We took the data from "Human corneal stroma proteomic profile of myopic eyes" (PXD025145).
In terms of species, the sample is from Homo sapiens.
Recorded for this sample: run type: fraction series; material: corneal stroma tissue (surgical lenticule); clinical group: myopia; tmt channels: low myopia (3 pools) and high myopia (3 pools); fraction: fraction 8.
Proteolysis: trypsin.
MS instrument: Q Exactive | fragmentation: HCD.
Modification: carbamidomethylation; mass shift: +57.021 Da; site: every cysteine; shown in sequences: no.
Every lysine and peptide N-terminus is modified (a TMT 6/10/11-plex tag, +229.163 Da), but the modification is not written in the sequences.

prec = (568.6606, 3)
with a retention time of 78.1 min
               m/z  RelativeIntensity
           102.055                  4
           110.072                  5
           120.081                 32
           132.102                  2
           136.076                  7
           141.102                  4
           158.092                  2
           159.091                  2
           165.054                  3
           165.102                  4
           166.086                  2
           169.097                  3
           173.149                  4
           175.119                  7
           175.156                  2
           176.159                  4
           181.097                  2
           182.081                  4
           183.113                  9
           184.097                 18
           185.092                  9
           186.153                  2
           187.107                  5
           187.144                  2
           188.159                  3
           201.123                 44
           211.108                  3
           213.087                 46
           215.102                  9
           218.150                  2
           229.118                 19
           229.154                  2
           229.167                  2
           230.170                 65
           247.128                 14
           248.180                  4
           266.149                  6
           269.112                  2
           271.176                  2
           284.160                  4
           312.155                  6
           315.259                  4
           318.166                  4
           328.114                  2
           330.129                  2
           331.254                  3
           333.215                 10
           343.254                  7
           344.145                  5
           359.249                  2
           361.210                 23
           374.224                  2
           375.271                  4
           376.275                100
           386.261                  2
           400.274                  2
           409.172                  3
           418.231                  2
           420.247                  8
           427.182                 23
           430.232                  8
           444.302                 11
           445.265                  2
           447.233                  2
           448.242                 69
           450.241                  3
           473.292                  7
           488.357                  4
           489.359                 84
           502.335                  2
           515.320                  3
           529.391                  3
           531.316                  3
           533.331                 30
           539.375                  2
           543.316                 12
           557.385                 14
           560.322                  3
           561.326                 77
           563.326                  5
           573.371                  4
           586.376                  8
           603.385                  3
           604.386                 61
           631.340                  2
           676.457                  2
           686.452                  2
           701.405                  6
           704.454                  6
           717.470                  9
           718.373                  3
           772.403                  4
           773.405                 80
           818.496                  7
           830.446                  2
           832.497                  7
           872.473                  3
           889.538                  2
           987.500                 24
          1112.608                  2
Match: MSLPDVDLDLK
Confidence: firm, 99%
PTMs: only the fixed ones
Formula: C70[13C]8H132N14[15N]2O23S
Calculated mass: 1702.9581 Da
Precursor error: +1.1 ppm
Matched intensity: 74%
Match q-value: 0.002
Organism: Homo sapiens
Identified fragments:
183.113  int SL-H2O
185.092  int PD-CO
187.107  int DV-CO
201.123  int SL
213.087  int PD
215.102  int DV
229.118  int DL
230.170  tag ion
312.155  int PDV
330.129  int DVD
333.215  a1
344.145  int DLD
359.249  y1-NH3
361.210  b1
376.275  y1
420.247  a2
427.182  int PDVD
430.232  b2-H2O
448.242  b2
489.359  y2
533.331  a3
543.316  b3-H2O
561.326  b3
563.326  y8-H2O++
586.376  y3-H2O
604.386  y3
717.470  y4
773.405  b5
832.497  y5
872.473  b6
987.500  b7